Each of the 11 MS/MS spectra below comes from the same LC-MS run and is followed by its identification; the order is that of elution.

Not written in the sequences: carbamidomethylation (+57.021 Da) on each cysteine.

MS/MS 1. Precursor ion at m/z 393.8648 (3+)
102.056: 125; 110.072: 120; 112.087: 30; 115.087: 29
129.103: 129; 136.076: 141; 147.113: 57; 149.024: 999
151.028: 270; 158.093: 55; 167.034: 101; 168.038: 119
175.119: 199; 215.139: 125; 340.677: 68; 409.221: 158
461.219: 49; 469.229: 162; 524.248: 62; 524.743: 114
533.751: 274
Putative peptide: LEQERDYAR
Conf.: near certain, 99%
Alternative assignments: nothing close
Precursor mass error: +3.9 ppm | Taxon: Equus caballus | Measured neutral mass: 1178.573 Da | Stretches of unproven order: Q3-E4, Y7-A8
Identified fragments: 533.751 = y8(2+), 175.119 = y1, 469.229 = y7(2+), 409.221 = y3, 136.076 = immonium Y, 215.139 = a2, 102.056 = immonium E, 524.743 = y8-18(2+), 340.677 = y5(2+), 524.248 = y4, 158.093 = y1-17, 112.087 = immonium R-17

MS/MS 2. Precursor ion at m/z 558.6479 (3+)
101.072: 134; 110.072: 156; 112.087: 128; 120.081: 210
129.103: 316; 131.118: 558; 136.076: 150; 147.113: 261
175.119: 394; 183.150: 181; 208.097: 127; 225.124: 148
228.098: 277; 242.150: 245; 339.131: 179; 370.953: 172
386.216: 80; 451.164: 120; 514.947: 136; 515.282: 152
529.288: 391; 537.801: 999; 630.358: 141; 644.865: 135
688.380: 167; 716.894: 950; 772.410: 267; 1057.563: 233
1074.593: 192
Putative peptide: IQGSTIPINHARPNR
Conf.: very likely, 90%
Alternative assignments: nothing close
Precursor mass error: +5.8 ppm | Taxon: Equus caballus | Measured neutral mass: 1672.922 Da | Stretches of unproven order: I1-Q2, S4-I6, P7-R12, P13-N14
Identified fragments: 537.801 = y9(2+), 716.894 = y13(2+), 175.119 = y1, 529.288 = y9-17(2+), 772.410 = y14-17(2+), 242.150 = b2, 1057.563 = y9-17, 1074.593 = y9, 688.380 = y12(2+), 110.072 = immonium H, 225.124 = b2-17, 644.865 = b12(2+), 101.072 = immonium Q, 112.087 = immonium R-17, 386.216 = y3

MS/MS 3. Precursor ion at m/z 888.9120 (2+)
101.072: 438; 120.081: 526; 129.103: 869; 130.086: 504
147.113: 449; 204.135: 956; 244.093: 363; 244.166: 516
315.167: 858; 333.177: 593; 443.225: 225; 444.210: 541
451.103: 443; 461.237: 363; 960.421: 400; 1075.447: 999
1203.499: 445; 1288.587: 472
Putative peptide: ENPRNFSDDQLQEGK
Conf.: near certain, 99%
Alternative assignments: nothing close
Precursor mass error: +1.1 ppm | Taxon: Equus caballus | Measured neutral mass: 1775.809 Da | Stretches of unproven order: E1-N2, P3-D8
Identified fragments: 1075.447 = b9, 204.135 = y2, 129.103 = y1-18, 315.167 = y3-18, 333.177 = y3, 444.210 = y4-17, 120.081 = immonium F, 130.086 = y1-17, 147.113 = y1, 1203.499 = b10, 101.072 = immonium Q, 960.421 = b8, 244.093 = b2, 461.237 = y4, 443.225 = y4-18

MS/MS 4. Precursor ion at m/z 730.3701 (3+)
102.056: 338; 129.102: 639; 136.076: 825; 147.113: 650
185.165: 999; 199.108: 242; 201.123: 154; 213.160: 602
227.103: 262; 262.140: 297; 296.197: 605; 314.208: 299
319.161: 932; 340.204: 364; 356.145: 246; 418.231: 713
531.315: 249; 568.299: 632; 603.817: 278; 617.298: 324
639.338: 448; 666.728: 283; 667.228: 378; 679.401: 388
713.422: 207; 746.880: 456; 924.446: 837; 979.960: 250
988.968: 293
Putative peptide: VIEPEESQAAPTEEPGPRPR
Conf.: very likely, 90%
Alternative assignments: nothing close
Precursor mass error: +5.7 ppm | Taxon: Equus caballus | Measured neutral mass: 2188.088 Da | Stretches of unproven order: V1-I2, P4-E5, S7-Q8, A10-E14, P15-R20
Identified fragments: 185.165 = a2, 924.446 = y17(2+), 568.299 = b5, 213.160 = b2, 746.880 = y14(2+), 639.338 = y12(2+), 679.401 = y6, 340.204 = y6(2+), 102.056 = immonium E, 314.208 = a3, 988.968 = y18(2+), 603.817 = y11(2+), 227.103 = internal EP, 979.960 = y18-18(2+), 356.145 = internal EPE, 199.108 = internal PT

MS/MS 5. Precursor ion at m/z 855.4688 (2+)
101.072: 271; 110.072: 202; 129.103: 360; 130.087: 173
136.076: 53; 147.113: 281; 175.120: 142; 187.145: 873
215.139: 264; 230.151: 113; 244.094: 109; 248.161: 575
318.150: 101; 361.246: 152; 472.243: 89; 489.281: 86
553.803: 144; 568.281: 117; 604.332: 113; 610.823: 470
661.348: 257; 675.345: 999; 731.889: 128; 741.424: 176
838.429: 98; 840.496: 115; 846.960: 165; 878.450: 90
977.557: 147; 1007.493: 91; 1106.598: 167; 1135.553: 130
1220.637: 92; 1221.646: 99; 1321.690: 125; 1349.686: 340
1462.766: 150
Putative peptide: TLQELRVHENEITK
Conf.: near certain, 99%
Alternative assignments: nothing close
Precursor mass error: +7.2 ppm | Taxon: Equus caballus | Measured neutral mass: 1708.923 Da | Stretches of unproven order: T1-L2, Q3-E4, L5-R6
Identified fragments: 675.345 = b11(2+), 187.145 = a2, 248.161 = y2, 610.823 = b10(2+), 129.103 = y1-18, 1349.686 = b11, 147.113 = y1, 101.072 = immonium Q, 215.139 = b2, 110.072 = immonium H, 741.424 = b6, 130.087 = y1-17, 1106.598 = b9, 361.246 = y3, 1462.766 = b12, 977.557 = b8, 553.803 = b9(2+), 731.889 = b12(2+), 1321.690 = a11, 840.496 = b7, 230.151 = y2-18, 604.332 = y5, 244.094 = internal EN, 1221.646 = b10 iso1, 1220.637 = b10, 472.243 = b4, 489.281 = b8(2+)

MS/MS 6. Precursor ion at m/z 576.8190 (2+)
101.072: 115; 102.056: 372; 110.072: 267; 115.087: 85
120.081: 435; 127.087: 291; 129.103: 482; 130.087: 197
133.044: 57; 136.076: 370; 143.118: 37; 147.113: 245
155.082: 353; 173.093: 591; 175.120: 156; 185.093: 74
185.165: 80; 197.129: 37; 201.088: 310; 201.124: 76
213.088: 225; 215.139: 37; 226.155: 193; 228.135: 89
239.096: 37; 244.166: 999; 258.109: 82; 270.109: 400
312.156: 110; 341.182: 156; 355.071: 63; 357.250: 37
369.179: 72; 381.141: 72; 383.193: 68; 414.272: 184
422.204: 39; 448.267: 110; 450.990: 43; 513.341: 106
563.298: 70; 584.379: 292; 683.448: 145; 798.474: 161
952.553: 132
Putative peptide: AEGPDVAVGLPK
Conf.: near certain, 99%
Alternative assignments: nothing close
Precursor mass error: +4.2 ppm | Taxon: Equus caballus | Measured neutral mass: 1151.623 Da | Stretches of unproven order: A1-E2
Identified fragments: 244.166 = y2, 173.093 = a2, 129.103 = y1-18, 270.109 = internal GPD, 102.056 = immonium E, 155.082 = internal GP, 201.088 = b2, 584.379 = y6, 127.087 = internal GP-28, 147.113 = y1, 213.088 = internal PD, 130.087 = y1-17, 226.155 = y2-18, 414.272 = y4, 798.474 = y8, 683.448 = y7, 952.553 = y10, 448.267 = y9(2+), 312.156 = internal PDV, 513.341 = y5, 228.135 = internal AVG, 258.109 = b3, 185.093 = internal PD-28, 369.179 = internal GPDV, 383.193 = internal PDVA, 357.250 = y3

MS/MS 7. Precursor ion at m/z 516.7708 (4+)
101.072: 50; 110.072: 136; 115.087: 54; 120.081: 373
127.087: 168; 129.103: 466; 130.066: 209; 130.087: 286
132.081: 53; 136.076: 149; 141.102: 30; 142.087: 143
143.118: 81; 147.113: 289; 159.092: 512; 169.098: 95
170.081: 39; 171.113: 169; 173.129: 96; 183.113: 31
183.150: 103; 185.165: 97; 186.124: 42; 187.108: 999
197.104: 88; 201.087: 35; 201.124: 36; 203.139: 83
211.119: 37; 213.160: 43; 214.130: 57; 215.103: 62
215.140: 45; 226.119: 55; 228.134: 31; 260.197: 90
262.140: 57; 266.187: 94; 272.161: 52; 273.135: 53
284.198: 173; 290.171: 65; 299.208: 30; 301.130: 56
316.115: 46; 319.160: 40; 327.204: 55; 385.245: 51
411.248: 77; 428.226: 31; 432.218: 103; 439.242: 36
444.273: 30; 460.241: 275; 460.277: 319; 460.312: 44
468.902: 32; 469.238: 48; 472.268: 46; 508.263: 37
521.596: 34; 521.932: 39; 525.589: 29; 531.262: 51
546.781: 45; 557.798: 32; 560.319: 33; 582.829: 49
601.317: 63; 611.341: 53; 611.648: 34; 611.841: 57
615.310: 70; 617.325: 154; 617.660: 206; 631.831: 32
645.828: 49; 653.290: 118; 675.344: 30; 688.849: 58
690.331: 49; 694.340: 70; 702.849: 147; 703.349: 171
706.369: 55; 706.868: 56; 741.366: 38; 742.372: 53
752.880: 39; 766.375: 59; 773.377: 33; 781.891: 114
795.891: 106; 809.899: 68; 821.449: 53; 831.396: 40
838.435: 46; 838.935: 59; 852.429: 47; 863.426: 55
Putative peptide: DVGRPQPGREHFQNWLK
Conf.: near certain, 99%
Alternative assignments: nothing close
Precursor mass error: +4.4 ppm | Taxon: Equus caballus | Measured neutral mass: 2063.054 Da | Stretches of unproven order: D1-V2, G3-R4, P5-Q6, P7-E10
Identified fragments: 187.108 = a2, 159.092 = immonium W, 129.103 = y1-18, 120.081 = immonium F, 147.113 = y1, 130.087 = y1-17, 617.660 = y15(3+) iso1, 617.325 = y15(3+), 110.072 = immonium H, 260.197 = y2, 615.310 = b11(2+), 809.899 = b14(2+), 215.103 = b2, 688.849 = b12(2+), 706.868 = y11(2+) iso1, 706.369 = y11(2+), 101.072 = immonium Q, 546.781 = b10(2+), 752.880 = b13(2+), 439.242 = internal GRPQ, 560.319 = y4, 428.226 = b4

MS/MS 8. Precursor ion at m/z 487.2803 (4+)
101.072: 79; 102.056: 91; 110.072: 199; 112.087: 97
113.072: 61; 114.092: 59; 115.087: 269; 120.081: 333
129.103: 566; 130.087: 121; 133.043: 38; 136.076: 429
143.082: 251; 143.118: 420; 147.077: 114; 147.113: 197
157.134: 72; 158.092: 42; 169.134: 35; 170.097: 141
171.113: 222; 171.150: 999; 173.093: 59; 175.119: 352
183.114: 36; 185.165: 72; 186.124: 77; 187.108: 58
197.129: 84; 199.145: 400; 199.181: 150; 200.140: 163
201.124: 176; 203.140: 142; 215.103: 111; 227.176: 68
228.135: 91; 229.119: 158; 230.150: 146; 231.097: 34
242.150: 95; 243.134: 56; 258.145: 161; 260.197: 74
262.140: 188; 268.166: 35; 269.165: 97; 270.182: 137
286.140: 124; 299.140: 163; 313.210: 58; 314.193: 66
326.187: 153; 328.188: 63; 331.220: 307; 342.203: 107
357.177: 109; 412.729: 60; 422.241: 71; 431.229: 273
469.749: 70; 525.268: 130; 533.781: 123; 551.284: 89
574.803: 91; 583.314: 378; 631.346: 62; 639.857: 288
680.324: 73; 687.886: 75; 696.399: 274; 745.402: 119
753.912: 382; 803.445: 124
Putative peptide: VVAAVDLIVQNHAGLDRR
Conf.: near certain, 99%
Alternative assignments: nothing close
Precursor mass error: +3.3 ppm | Taxon: Equus caballus | Measured neutral mass: 1945.092 Da | Stretches of unproven order: H12-D16
Identified fragments: 171.150 = a2, 199.145 = b2, 753.912 = y13(2+), 583.314 = y10(2+), 175.119 = y1, 331.220 = y2, 639.857 = y11(2+), 696.399 = y12(2+), 110.072 = immonium H, 270.182 = b3, 525.268 = y9-17(2+), 286.140 = internal AVD, 803.445 = y14(2+), 533.781 = y9(2+), 745.402 = y13-17(2+), 357.177 = internal AAVD, 342.203 = internal DLI, 112.087 = immonium R-17, 242.150 = internal VAA, 574.803 = y10-17(2+), 101.072 = immonium Q, 687.886 = y12-17(2+), 469.749 = y8(2+), 314.193 = y2-17, 328.188 = internal VDL, 631.346 = y11-17(2+), 412.729 = y7(2+), 313.210 = y2-18, 158.092 = y1-17

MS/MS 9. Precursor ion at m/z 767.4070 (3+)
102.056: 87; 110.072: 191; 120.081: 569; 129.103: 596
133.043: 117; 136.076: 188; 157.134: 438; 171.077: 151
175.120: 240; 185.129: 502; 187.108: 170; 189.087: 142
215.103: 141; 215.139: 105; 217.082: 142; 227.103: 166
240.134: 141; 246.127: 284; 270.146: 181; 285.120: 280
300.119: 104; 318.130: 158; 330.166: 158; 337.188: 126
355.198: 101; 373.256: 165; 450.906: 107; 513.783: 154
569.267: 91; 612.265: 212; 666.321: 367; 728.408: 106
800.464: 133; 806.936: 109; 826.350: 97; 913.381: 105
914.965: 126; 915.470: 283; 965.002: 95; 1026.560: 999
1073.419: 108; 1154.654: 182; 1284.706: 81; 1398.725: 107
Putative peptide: LATSVSETLDEKPEVNVDVVR
Conf.: very likely, 90%
Alternative assignments: nothing close
Precursor mass error: +3.7 ppm | Taxon: Equus caballus | Measured neutral mass: 2299.199 Da | Stretches of unproven order: L1-A2, T3-V5, S6-E7, T8-L9, D10-E11, P13-E14, V15-D18
Identified fragments: 1026.560 = y9, 185.129 = b2, 157.134 = a2, 175.120 = y1, 1154.654 = y10, 373.256 = y3, 318.130 = internal SET, 330.166 = internal TLD, 513.783 = y9(2+), 800.464 = y7, 914.965 = y16(2+), 806.936 = y14(2+), 1398.725 = y12, 300.119 = internal SET-18, 355.198 = b4-18, 102.056 = immonium E

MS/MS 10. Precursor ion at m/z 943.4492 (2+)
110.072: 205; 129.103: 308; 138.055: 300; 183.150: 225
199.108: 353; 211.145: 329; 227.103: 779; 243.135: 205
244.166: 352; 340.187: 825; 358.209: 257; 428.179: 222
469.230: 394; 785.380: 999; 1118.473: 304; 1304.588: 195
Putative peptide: LPELESVSMDPSNENPK
Conf.: very likely, 90%
Alternative assignments: nothing close
Precursor mass error: +3.4 ppm | Taxon: Equus caballus | Measured neutral mass: 1884.884 Da | Stretches of unproven order: L1-P2, L4-E5, S6-V7, S8-D10, P11-E14, P16-K17
Identified fragments: 785.380 = y7, 340.187 = b3, 227.103 = internal PE, 469.230 = internal PELE, 199.108 = internal PE-28, 244.166 = y2, 211.145 = b2, 129.103 = y1-18, 1118.473 = y10, 358.209 = y3, 183.150 = a2, 428.179 = internal PSNE, 243.135 = internal EL, 1304.588 = y12

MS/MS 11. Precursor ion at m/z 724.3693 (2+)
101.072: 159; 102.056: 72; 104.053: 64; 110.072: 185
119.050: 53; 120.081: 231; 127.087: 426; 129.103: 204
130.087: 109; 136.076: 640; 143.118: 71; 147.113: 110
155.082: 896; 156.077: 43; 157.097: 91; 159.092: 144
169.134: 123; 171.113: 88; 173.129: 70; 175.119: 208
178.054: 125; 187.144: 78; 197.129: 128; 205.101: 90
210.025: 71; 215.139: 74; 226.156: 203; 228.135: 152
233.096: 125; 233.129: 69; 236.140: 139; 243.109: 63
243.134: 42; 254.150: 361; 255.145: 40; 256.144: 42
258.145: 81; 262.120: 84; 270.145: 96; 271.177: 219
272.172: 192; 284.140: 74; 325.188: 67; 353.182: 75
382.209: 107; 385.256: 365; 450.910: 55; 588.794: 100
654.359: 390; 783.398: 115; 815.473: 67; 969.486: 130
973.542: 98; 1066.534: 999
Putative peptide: GPVQPWEGPDLPR
Conf.: very likely, 90%
Alternative assignments: nothing close
Precursor mass error: -1.0 ppm | Taxon: Equus caballus | Measured neutral mass: 1446.724 Da | Stretches of unproven order: G1-P2, G8-D10
Identified fragments: 1066.534 = y9, 155.082 = b2, 127.087 = a2, 654.359 = y6, 385.256 = y3, 254.150 = b3, 175.119 = y1, 226.156 = a3, 272.172 = y2, 101.072 = immonium Q, 228.135 = internal VQ, 159.092 = immonium W, 236.140 = b3-18, 969.486 = y8, 197.129 = internal PV, 169.134 = internal PV-28, 783.398 = y7, 382.209 = b4, 588.794 = y10-18(2+), 284.140 = internal PW, 102.056 = immonium E, 325.188 = internal PVQ, 256.144 = internal PW-28, 255.145 = y2-17

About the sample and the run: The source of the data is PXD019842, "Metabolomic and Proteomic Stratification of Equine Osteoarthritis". The sample originates from Equus caballus. Enzyme used for proteolysis: trypsin. The mass spectrometer used for acquisition was Q Exactive.